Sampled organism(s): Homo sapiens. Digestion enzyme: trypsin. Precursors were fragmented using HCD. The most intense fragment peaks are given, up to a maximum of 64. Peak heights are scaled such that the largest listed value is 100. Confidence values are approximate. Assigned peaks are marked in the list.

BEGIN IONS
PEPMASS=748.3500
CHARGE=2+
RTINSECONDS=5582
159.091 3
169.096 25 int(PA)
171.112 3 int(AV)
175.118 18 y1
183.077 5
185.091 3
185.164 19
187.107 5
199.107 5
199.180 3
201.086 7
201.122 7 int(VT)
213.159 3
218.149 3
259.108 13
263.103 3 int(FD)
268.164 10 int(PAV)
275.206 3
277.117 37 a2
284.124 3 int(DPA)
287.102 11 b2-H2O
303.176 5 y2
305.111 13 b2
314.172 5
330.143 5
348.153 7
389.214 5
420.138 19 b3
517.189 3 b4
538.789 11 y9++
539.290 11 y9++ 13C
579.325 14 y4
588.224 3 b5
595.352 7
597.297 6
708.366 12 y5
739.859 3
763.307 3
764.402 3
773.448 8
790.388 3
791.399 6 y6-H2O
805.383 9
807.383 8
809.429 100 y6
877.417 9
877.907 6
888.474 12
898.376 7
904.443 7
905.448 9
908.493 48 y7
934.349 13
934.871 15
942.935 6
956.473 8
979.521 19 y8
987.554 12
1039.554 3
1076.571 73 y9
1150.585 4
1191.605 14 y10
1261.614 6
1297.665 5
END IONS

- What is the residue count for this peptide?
  Its length is 12 residues.

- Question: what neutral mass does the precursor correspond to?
  Take the m/z, subtract 1.00728, multiply what remains by 2, and you get 1494.685 Da.

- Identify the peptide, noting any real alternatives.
  (ac)-DFDPAVTEYIQR (high, 90%)